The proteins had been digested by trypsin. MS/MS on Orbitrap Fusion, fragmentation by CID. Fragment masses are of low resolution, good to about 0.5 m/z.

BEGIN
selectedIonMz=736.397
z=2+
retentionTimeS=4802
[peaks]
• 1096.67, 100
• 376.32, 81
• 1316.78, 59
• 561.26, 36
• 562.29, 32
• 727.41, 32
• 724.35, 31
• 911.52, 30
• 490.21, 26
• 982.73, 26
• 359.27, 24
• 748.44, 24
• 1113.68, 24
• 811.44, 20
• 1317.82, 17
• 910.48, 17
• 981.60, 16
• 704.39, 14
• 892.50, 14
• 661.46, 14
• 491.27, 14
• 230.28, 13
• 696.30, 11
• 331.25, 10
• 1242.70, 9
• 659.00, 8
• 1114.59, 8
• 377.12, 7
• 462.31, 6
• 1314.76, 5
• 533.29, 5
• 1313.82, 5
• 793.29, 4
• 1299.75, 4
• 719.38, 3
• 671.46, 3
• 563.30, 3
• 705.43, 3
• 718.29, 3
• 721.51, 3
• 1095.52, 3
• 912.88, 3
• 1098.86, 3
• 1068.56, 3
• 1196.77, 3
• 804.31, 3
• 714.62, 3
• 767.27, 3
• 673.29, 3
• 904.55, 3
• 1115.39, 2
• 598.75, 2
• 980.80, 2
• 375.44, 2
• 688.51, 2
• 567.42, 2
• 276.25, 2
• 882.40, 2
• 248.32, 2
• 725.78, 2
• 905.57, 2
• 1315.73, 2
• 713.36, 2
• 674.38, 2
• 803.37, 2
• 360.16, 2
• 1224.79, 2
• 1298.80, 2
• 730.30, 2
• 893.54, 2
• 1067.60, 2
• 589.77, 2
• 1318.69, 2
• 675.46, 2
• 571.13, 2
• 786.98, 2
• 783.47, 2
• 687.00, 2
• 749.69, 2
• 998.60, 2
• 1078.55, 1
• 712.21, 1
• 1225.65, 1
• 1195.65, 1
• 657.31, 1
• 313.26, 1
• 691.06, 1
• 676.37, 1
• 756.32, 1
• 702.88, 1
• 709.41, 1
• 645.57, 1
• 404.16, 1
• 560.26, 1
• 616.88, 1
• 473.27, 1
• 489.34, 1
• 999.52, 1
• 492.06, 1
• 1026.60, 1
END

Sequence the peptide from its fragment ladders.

The precursor ion (m/z 736.397, charge 2+) has a neutral mass of 1470.779 Da.

For the y series, read from the C-terminus and start from water plus a proton (19.018):
y1 376.32: +357.30 = K(+229.16)
y 661.46: +285.14 = a mass that would fit E + R, or V + W
y 748.44: +86.98 = S
y 911.52: +163.08 = Y
y 982.73: +71.21 = A
y 1113.68: +130.95 = M
MH+ exceeds the last y ion by 358.11, corresponding to E with the terminal +229.16

Starting from a proton (1.007), the b series reads from the N-terminus:
b1 359.27: +358.26 = E with the terminal +229.16
b2 490.21: +130.94 = M
b3 561.26: +71.05 = A
b4 724.35: +163.09 = Y
b5 811.44: +87.09 = S
b6 910.48: +99.04 = V
b7 981.60: +71.12 = A
b8 1096.67: +115.07 = D
Delta mass, final b ion to full peptide (MH+ minus water): 357.11 = K(+229.16)

The peptide that matches is (tmt)-EMAYSVADK(tmt), with a calculated mass of 1470.779 Da.

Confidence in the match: 99%
Annotation:
331.25  a1+
359.27  b1+
360.16  b1+ isotope
376.32  y1+
462.31  a2+
490.21  b2+
533.29  a3+
561.26  b3+
661.46  y4+
696.30  a4+
724.35  b4+
727.41  p-H2O++
748.44  y5+
811.44  b5+
892.50  b6-H2O+
910.48  b6+
911.52  y6+
981.60  b7+
982.73  y7+
1068.56  a8+
1095.52  y8-H2O+
1096.67  b8+
1113.68  y8+
1114.59  y8+ isotope